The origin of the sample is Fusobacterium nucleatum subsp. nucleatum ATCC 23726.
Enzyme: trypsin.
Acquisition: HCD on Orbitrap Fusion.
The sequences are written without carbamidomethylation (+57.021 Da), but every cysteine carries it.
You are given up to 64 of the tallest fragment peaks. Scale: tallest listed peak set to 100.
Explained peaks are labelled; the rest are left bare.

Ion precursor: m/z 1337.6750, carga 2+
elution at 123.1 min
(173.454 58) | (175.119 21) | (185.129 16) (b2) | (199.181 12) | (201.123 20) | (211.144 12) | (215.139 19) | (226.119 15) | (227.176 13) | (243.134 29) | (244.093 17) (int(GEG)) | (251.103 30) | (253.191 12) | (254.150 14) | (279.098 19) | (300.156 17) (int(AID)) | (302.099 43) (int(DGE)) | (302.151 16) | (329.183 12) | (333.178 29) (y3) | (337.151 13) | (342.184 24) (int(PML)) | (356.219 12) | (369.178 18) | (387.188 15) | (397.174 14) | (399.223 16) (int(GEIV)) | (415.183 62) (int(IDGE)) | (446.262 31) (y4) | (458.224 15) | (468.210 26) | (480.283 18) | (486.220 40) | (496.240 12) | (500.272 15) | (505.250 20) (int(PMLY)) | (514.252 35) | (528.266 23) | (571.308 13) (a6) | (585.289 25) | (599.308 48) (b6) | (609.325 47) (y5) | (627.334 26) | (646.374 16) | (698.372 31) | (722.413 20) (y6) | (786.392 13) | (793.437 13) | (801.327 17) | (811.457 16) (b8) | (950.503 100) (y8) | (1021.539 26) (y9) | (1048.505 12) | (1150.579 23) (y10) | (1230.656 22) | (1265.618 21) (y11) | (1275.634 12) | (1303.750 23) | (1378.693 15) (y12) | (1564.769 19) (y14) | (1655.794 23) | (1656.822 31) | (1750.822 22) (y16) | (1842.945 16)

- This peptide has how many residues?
  25 amino acid residues.

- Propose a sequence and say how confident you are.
  #1 LAIDGEIVIGEGEIDEAPMLYIGEK (almost certain)

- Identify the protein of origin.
  Fructose-1,6-bisphosphatase (glpX, D5RCD7), residues 47 to 71.